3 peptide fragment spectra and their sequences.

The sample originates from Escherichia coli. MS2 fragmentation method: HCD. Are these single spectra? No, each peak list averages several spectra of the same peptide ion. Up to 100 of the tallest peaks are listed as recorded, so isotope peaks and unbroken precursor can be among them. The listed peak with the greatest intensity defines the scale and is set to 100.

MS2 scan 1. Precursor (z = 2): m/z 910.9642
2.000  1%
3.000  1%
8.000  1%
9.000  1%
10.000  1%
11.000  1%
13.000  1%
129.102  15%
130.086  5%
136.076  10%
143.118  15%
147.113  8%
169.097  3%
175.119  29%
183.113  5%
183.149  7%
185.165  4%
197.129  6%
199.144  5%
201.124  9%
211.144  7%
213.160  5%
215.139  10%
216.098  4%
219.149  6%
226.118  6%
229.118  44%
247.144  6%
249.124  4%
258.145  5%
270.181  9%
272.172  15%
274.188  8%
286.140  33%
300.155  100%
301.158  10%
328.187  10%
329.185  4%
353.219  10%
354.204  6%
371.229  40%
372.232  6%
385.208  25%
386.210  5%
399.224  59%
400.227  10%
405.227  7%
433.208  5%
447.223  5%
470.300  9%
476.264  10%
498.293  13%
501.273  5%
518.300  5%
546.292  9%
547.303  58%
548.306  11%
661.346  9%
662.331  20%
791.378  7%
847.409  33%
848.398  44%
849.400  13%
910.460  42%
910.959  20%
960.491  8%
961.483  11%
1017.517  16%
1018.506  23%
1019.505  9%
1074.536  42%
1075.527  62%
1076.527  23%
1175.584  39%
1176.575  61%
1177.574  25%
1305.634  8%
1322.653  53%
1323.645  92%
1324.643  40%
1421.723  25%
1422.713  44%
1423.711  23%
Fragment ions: y1 at 175.119, y2 at 274.188, y3 at 405.227, y4 at 476.264, y5 at 547.303, y6 at 662.331, y7 at 791.378, y8 at 848.398, y9 at 961.483, y10 at 1018.506, y11 at 1075.527, y12 at 1176.575, y13 at 1323.645, y14 at 1422.713, b2 at 229.118, b3 at 300.155, b4 at 399.224, b5 at 498.293, y13-H2O at 1305.634, a2 at 201.124, a4 at 371.229, a5 at 470.300, parent++ at 910.959, int. VV at 199.144, int. TGG at 216.098, int. VF-CO at 219.149, int. VF at 247.144, int. FT at 249.124, int. AVV at 270.181, int. DAV at 286.140, int. TGGI at 329.185, int. DAVV at 385.208, b3 isotope at 301.158, a4 isotope at 372.232, int. DAVV isotope at 386.210, b4 isotope at 400.227, y5 isotope at 548.306, y8 isotope at 849.400, y10 isotope at 1019.505, y11 isotope at 1076.527, y12 isotope at 1177.574, y13 isotope at 1324.643, y14 isotope at 1423.711
Plausible peptides: {"LDAVVFTGGIGEN[Deamidated]AAMVR": "99%"}
Source protein: Acetate kinase (ackA, P0A6A3)

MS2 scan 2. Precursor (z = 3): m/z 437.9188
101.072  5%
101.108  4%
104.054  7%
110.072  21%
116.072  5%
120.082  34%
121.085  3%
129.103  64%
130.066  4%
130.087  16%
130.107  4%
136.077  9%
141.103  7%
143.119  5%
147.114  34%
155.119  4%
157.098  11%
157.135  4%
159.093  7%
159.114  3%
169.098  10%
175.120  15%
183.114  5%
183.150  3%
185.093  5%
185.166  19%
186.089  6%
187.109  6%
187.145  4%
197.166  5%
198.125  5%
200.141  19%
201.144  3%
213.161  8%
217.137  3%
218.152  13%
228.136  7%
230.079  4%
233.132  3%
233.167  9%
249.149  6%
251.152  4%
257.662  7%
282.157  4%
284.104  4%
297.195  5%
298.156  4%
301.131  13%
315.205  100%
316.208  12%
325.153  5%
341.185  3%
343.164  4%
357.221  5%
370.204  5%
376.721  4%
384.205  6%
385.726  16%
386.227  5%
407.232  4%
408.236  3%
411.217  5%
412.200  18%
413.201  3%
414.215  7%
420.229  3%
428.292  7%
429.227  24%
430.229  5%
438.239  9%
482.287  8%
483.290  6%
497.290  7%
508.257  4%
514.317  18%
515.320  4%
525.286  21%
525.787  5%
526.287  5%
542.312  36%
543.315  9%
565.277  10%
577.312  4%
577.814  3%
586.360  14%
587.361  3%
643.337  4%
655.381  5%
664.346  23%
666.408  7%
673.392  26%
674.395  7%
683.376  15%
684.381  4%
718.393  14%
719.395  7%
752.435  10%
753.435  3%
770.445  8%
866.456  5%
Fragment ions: y1 at 147.114, y2 at 218.152, y3 at 315.205, y4 at 428.292, y6 at 586.360, y7 at 673.392, y8 at 770.445, y8++ at 385.726, b3 at 429.227, b4 at 542.312, y1-H2O at 129.103, y1-NH3 at 130.087, y2-H2O at 200.141, y3-H2O at 297.195, y7-H2O at 655.381, y8-H2O at 752.435, y8-H2O++ at 376.721, b2-NH3 at 298.156, b3-H2O at 411.217, b3-NH3 at 412.200, b4-NH3 at 525.286, b8-H2O at 866.456, a1 at 101.108, a4 at 514.317, int. PA-CO at 141.103, int. PS-CO at 157.098, int. PA at 169.098, int. PS at 185.093, int. NI at 228.136, int. WN at 301.131, int. PSGT at 343.164, int. WNI at 414.215, imm. W at 159.093, y1-H2O isotope at 130.107, y2-H2O isotope at 201.144, y3 isotope at 316.208, y8++ isotope at 386.227, b3-NH3 isotope at 413.201, b3 isotope at 430.229, a4 isotope at 515.320, b4-NH3 isotope at 526.287, b4 isotope at 543.315, y6 isotope at 587.361, y7 isotope at 674.395, y8-H2O isotope at 753.435
Plausible peptides: {"KWNIPSGTIPAK": "99%"}
Source protein: Periplasmic nitrate reductase (napA, P33937)

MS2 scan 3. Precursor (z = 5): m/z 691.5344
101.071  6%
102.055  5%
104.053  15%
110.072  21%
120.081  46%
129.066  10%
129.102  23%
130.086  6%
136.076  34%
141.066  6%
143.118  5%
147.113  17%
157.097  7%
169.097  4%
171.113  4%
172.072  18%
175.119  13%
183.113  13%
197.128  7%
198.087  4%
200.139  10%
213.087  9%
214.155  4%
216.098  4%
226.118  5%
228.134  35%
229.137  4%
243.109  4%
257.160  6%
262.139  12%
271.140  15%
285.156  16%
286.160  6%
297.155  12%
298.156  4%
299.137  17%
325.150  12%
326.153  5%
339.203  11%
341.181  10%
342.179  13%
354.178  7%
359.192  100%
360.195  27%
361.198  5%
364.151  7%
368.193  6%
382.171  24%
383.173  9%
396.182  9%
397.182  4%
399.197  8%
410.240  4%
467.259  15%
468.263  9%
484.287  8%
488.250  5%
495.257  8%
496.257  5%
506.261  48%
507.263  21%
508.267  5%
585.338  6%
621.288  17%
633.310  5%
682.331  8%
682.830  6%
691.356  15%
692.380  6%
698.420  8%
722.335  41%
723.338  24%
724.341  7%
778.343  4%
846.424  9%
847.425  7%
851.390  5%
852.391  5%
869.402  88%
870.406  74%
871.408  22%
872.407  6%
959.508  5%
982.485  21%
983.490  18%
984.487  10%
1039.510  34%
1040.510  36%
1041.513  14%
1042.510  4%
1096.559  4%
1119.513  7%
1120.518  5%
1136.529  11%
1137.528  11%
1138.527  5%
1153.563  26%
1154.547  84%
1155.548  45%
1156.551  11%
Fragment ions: y1 at 175.119, y5 at 633.310, y7 at 846.424, y8 at 959.508, y9 at 1096.559, y20-NH3++ at 1136.529, b6-NH3++ at 285.156, imm. Q at 101.071, imm. E at 102.055, imm. M at 104.053, imm. H at 110.072, imm. F at 120.081, imm. Y at 136.076, y7 isotope at 847.425
Plausible peptides: {"KTN[Deamidated]LAGLMDGYFHHEASIEGGQHLNVNVMNR": "85%", "another sequence or form": "15%"}
Source protein: Formate acetyltransferase 1 (pflB, P09373)